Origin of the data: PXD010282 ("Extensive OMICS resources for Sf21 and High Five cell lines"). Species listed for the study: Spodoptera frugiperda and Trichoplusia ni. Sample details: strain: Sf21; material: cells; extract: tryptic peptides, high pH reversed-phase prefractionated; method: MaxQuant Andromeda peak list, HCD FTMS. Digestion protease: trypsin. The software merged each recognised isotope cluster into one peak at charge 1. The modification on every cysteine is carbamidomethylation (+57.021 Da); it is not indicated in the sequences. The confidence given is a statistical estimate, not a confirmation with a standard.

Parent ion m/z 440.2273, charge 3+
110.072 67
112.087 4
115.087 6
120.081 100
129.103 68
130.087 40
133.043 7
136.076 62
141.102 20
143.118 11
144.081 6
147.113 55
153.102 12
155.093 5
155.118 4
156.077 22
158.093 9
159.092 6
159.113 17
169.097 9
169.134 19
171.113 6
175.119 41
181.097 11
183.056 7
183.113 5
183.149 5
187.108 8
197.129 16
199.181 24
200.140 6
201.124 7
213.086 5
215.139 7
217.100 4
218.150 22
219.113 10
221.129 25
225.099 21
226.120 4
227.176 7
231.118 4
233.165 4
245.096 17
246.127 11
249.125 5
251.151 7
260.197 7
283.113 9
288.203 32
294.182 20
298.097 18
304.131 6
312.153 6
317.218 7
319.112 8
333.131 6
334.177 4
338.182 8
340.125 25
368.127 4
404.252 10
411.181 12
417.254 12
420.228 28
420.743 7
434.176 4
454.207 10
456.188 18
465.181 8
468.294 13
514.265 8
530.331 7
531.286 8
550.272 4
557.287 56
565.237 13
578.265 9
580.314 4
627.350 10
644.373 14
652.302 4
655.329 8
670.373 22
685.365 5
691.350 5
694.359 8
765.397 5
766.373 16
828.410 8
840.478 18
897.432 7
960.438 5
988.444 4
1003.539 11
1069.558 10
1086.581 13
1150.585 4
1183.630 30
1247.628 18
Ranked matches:
1. APM[+15.9949]YGLLHCIK: firm
PTMs: oxidation on M3
Chemical formula: C59H95N15O15S2
Precursor error: +2.1 ppm
Matched intensity: 40%
Bond coverage: 9 of 10
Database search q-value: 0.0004
Order not fixed by the main ion series: G5-L6
Fragment annotation:
y1-H2O: 129.103
imm H: 110.072
imm Y: 136.076
y4: 557.287
y1: 147.113
y1-NH3: 130.087
y10-CH4SO: 1183.630
y3: 420.228
y5: 670.373
a2: 141.102
y7: 840.478
y10: 1247.628
y9-CH4SO: 1086.581
int(LHC): 411.181
y8: 1003.539
b2: 169.097
int(PM[+15.9949]YGL): 578.265
int(PM[+15.9949]YG): 465.181
imm C(cam): 133.043
y7^2: 420.743
y2: 260.197
int(PM[+15.9949]YGLL): 691.350
int(YGL): 334.177
int(M[+15.9949]YG): 368.127
y9: 1150.585